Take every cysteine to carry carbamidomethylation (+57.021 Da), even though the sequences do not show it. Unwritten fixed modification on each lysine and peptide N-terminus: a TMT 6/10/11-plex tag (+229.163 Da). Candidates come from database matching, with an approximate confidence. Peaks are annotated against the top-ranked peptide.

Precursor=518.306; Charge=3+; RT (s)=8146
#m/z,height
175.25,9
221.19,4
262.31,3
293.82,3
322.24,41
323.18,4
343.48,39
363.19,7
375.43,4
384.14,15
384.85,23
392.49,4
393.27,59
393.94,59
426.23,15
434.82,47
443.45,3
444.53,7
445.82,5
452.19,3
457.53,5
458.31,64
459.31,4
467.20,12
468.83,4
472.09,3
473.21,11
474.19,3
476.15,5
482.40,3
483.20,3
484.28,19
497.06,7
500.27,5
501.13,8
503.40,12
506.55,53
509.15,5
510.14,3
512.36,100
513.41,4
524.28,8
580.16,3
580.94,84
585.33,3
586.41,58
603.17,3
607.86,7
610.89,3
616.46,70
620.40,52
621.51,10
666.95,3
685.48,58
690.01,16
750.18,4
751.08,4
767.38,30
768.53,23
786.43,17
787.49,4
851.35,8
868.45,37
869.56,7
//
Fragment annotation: 512.36 -> precursor-H2O^3 | 580.94 -> b9^2 | 616.46 -> b10^2 | 458.31 -> b7-H2O^2 | 393.27 -> y3 | 393.94 -> b6^2 | 586.41 -> b4 | 685.48 -> b5 | 620.40 -> y5 | 434.82 -> y7^2 | 322.24 -> y2 | 868.45 -> y7 | 767.38 -> y6 | 484.28 -> y8^2 | 786.43 -> b6 | 690.01 -> b11^2 | 426.23 -> y7-NH3^2 or y7-H2O^2 | 384.14 -> y6^2 or b2-H2O | 467.20 -> b7^2 | 473.21 -> b3 | 621.51 -> y5+i | 175.25 -> y1 | 869.56 -> y7+i | 787.49 -> b6+i | 474.19 -> b3+i
Proposed sequence: ATALVTFNLAFR, 99%
Modified residues: only the fixed ones
Elemental formula: C70[13C]4H118N17[15N]O18
Calculated mass: 1551.8976 Da
Intensity explained: 75%
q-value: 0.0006
Protein: E3 ubiquitin-protein ligase HERC2 (PAPYR_6903, A0ABQ8UH86)
Location: 1222-1233
Taxon: Paratrimastix pyriformis
Observed mass: 1551.896 Da
Residues the ladder does not order: A1-A3, N8-L9

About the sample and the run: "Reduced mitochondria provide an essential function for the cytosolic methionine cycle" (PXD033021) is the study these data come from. In terms of species, the sample is from Paratrimastix pyriformis. Sample conditions: material: cells; tmt channels: differential centrifugation subcellular fractions (LOPIT). The proteins were cleaved with trypsin. Instrument: Orbitrap Fusion (fragmentation by CID). Fragment masses are of low resolution, good to about 0.5 m/z.